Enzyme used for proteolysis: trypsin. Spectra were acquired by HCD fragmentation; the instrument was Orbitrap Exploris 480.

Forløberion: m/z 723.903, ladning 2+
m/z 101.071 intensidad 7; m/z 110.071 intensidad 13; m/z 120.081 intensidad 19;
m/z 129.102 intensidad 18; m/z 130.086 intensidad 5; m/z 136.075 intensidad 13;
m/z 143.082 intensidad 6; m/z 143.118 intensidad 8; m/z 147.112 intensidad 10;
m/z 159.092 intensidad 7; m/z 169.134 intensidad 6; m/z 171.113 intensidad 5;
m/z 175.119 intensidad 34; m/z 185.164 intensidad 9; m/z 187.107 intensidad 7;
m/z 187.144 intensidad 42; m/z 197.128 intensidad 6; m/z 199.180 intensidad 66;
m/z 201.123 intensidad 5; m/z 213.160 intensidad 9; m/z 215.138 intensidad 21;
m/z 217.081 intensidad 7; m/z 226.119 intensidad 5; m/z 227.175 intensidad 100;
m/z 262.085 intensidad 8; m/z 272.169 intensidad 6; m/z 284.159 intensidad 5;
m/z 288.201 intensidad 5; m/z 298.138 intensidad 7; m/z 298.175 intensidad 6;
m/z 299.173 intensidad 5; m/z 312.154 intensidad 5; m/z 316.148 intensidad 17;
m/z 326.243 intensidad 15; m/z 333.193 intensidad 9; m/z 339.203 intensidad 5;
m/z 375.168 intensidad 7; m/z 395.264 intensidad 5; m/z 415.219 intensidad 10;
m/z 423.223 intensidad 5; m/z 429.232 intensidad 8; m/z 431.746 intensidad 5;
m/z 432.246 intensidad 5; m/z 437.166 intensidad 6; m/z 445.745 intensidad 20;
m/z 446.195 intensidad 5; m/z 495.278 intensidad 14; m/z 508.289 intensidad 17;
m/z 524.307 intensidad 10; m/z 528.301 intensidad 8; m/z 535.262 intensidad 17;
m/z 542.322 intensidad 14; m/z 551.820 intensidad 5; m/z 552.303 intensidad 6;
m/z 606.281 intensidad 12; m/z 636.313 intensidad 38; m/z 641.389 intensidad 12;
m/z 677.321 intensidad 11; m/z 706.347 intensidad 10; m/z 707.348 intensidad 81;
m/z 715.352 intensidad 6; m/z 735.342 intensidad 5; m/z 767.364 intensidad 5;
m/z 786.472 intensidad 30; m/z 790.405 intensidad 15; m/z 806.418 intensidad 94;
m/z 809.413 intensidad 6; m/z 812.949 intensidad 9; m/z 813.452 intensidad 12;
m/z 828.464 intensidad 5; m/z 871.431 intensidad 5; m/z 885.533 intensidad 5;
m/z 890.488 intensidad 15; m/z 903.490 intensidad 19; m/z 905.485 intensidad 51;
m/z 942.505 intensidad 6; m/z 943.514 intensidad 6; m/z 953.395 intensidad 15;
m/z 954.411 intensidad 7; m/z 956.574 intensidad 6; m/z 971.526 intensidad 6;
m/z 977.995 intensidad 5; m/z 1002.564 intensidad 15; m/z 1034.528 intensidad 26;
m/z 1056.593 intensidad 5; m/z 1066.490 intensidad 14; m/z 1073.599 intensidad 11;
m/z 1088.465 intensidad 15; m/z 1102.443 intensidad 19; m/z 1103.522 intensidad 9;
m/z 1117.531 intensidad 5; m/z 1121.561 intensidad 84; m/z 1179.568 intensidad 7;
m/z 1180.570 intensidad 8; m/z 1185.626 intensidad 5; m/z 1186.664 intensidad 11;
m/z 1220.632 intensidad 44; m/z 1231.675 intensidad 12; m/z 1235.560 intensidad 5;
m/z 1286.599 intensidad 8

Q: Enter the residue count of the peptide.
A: Number of residues: 13.

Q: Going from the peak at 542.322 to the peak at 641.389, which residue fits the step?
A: Gap: 99.067 | Match: valine (V) | Residue mass: 99.068

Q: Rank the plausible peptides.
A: LLVSEVVATSC(+57.02)LR, probability 0.99

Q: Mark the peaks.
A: 175.119 = y1; 288.201 = y2; 535.262 = y4; 636.313 = y5; 707.348 = y6; 806.418 = y7; 905.485 = y8; 1034.528 = y9; 1121.561 = y10; 1220.632 = y11; 227.175 = b2; 326.243 = b3; 542.322 = b5; 641.389 = b6; 395.264 = b4-18; 524.307 = b5-18; 199.180 = a2; 143.118 = internal VA-28; 171.113 = internal VA; 185.164 = internal LV-28; 187.107 = internal VS; 213.160 = internal LV; 217.081 = internal SE; 298.138 = internal VSE-18; 316.148 = internal VSE; 415.219 = internal VSEV; 429.232 = internal LVSE

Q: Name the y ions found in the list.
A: y1, y2, y4, y5, y6, y7, y8, y9, y10 and y11.

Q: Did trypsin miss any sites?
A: No.

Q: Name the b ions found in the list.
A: b2, b3, b5 and b6.

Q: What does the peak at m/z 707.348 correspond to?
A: The peak at m/z 707.348 comes from y6, that is, the last 6 residues (ATSCLR), charge 1+.